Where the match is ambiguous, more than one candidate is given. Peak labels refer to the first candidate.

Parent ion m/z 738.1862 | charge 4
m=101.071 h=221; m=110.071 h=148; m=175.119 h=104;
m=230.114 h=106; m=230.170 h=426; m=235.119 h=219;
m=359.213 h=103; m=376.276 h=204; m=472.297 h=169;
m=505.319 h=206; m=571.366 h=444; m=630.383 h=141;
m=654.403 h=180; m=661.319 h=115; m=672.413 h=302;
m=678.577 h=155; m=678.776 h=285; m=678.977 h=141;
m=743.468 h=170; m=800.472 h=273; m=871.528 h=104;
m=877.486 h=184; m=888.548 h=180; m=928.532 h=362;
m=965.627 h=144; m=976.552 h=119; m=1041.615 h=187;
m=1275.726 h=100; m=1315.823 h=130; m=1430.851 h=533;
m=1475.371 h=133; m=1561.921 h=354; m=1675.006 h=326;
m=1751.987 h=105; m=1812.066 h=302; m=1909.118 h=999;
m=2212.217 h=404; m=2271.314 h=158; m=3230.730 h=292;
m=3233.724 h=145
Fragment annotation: 101.071 imm Q, 110.071 imm H, 230.114 int(TQ), 230.170 whole tag, 235.119 int(PH), 359.213 b_1, 376.276 y_1, 472.297 b_2, 505.319 y_2, 571.366 b_3, 654.403 b_4-18, 672.413 b_4, 800.472 b_5, 877.486 y_6, 928.532 b_6, 976.552 y_7, 1041.615 b_7, 1275.726 b_9, 1475.371 p(2+), 1561.921 y_10, 1675.006 y_11, 1812.066 y_12, 1909.118 y_13
Call: (tmt)-ELVTQQLPHLLK(tmt)DVGSLDEK(tmt) (0.99)
Mods: a TMT 6/10/11-plex tag on the N-terminus, a TMT 6/10/11-plex tag on K12 and a TMT 6/10/11-plex tag on K20; Error: +0.1 ppm; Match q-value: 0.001; From protein: Protein S100-A13 (S100A13, Q99584); Position in protein: 40-59; Precursor neutral mass: 2948.716 Da

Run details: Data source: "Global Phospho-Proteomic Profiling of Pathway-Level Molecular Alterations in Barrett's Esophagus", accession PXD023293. Taxon: Homo sapiens. Sample conditions: material: esophageal biopsy; multiplexed: Barrett's esophagus, paired adjacent normal and non-Barrett's control biopsies. The proteins were cleaved with trypsin. MS instrument: Q Exactive HF-X. The peak lists were processed by MaxQuant, which moves fragments of known charge to their 1+ m/z.